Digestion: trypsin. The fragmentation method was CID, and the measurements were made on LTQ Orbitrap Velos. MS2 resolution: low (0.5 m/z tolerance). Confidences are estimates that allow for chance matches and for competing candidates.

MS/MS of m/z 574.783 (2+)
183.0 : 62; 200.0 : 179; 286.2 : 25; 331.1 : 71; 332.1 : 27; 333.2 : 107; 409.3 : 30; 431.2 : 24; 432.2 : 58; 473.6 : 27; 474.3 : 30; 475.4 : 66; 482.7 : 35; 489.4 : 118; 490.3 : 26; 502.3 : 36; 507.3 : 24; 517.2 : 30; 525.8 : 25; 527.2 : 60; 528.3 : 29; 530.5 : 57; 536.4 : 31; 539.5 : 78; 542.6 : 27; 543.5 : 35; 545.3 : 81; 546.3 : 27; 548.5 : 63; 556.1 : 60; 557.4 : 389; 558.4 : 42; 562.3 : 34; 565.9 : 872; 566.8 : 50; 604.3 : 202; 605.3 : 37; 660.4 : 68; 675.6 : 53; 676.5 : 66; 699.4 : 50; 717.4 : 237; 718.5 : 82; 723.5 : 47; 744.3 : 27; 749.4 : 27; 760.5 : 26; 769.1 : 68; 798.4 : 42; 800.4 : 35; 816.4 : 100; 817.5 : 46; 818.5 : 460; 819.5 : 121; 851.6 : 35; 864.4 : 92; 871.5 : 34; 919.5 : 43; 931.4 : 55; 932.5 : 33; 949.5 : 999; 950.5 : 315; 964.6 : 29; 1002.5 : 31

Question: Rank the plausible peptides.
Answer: AQMTLDGVGEK
How sure: 99%

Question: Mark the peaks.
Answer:
- y9, 949.5
- precursor-H2O(2+), 565.9
- y8, 818.5
- y9 M+1, 950.5
- y7, 717.4
- y6, 604.3
- b2, 200.0
- y8 M+1, 819.5
- y5, 489.4
- y3, 333.2
- b8, 816.4
- y7 M+1, 718.5
- b5, 545.3
- b3, 331.1
- b6, 660.4
- b5-H2O, 527.2
- y9-H2O, 931.4
- b8 M+1, 817.5
- b8-H2O, 798.4
- y6 M+1, 605.3
- y8-H2O, 800.4
- b10, 1002.5
- b5 M+1, 546.3
- y5 M+1, 490.3

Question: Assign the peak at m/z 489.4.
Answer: m/z 489.4 corresponds to y5, i.e. the last 5 residues (GVGEK), charge 1+.

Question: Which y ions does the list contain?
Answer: y3, y5, y6, y7, y8 and y9.

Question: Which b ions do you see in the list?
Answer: b2, b3, b5, b6, b8 and b10.

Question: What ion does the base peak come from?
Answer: Ion: y9. m/z: 949.5. Corresponds to the last 9 residues (MTLDGVGEK), charge 1+.